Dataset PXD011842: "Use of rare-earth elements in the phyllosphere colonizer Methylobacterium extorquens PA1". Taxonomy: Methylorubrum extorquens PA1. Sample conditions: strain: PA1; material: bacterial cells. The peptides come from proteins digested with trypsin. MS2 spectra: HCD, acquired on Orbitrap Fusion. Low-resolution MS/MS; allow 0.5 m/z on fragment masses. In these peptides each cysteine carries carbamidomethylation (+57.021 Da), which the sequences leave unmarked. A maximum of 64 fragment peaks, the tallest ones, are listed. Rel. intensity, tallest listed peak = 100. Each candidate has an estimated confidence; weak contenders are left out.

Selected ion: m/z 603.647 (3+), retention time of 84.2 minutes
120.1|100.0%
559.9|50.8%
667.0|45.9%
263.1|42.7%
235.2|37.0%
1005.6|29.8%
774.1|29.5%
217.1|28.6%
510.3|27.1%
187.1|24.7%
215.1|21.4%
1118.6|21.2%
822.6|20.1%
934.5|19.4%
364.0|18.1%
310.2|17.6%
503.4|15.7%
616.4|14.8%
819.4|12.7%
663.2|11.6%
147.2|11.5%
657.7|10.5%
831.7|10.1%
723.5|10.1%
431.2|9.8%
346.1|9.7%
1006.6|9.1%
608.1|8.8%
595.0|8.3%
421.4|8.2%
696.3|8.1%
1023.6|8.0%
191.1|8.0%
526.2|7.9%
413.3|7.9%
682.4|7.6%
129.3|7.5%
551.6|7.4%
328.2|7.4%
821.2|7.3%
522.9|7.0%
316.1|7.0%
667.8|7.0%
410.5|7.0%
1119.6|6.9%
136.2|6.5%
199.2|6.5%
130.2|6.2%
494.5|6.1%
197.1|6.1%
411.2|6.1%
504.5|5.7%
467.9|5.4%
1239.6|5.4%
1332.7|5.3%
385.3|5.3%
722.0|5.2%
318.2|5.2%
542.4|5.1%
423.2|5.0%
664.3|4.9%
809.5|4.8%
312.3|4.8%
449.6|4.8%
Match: FDTLTLLADHMQIYK (prob. 0.99)
Theoretical neutral mass: 1807.9179 Da | Protein's organism: Methylorubrum extorquens
Peak assignments: imm(F) (120.1); y9²⁺ (559.9); y11²⁺ (667.0); b2 (263.1); a2 (235.2); y8 (1005.6); y13²⁺ (774.1); y9 (1118.6); y14-H2O²⁺ (822.6); y7 (934.5); y2 (310.2); y8²⁺ (503.4); y10²⁺ (616.4); y6 (819.4); y1 (147.2); y14²⁺ (831.7); y12²⁺ (723.5); b3-H2O (346.1); y8 iso1 (1006.6); y5 (682.4); y6²⁺ (410.5); y9 iso1 (1119.6); imm(Y) (136.2); y7²⁺ (467.9); y11 (1332.7); y3 (423.2)